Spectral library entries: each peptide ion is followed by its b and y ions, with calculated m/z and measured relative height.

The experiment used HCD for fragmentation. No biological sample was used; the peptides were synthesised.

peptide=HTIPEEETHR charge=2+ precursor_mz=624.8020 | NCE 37
* 175.119; 20 [y1]
* 239.114; 57 [b2]
* 312.178; 4 [y2]
* 352.198; 5 [b3]
* 413.226; 7 [y3]
* 449.207; 7 [y7^2]
* 542.268; 6 [y4]
* 671.311; 8 [y5]
* 800.353; 6 [y6]
* 897.406; 100 [y7]
* 1010.490; 29 [y8]
* 1111.538; 19 [y9]

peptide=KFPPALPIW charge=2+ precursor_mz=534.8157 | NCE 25
* 205.097; 68 [y1]
* 276.171; 10 [b2]
* 318.181; 7 [y2]
* 327.702; 3 [b6^2]
* 373.223; 3 [b3]
* 376.229; 33 [b7^2]
* 415.234; 44 [y3]
* 432.771; 2 [b8^2]
* 528.318; 3 [y4]
* 541.313; 5 [b5]
* 599.355; 1 [y5]
* 654.397; 87 [b6]
* 696.408; 8 [y6]
* 751.450; 6 [b7]
* 793.461; 22 [y7]
* 864.534; 100 [b8]
* 940.529; 1 [y8]

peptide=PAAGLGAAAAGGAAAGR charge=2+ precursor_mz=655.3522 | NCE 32
* 169.097; 39 [b2]
* 175.119; 20 [y1]
* 232.140; 4 [y2]
* 240.134; 30 [b3]
* 297.156; 34 [b4]
* 410.240; 17 [b5]
* 467.261; 4 [b6]
* 502.273; 6 [y6]
* 538.298; 15 [b7]
* 559.295; 28 [y7]
* 609.336; 11 [b8]
* 630.332; 31 [y8]
* 680.373; 8 [b9]
* 701.369; 48 [y9]
* 772.406; 47 [y10]
* 843.443; 25 [y11]
* 900.465; 100 [y12]
* 1013.549; 17 [y13]
* 1070.570; 31 [y14]
* 1141.607; 23 [y15]
* 1212.644; 6 [y16]

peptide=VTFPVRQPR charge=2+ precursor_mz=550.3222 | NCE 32
* 175.119; 83 [y1]
* 201.123; 91 [b2]
* 272.172; 41 [y2]
* 348.192; 4 [b3]
* 376.730; 100 [y6^2]
* 400.230; 30 [y3]
* 445.245; 6 [b4]
* 450.264; 100 [y7^2]
* 500.788; 86 [y8^2]
* 556.331; 5 [y4]
* 700.414; 25 [b6]
* 752.453; 73 [y6]
* 828.473; 28 [b7]
* 899.521; 29 [y7]
* 925.525; 14 [b8]
* 1000.569; 11 [y8]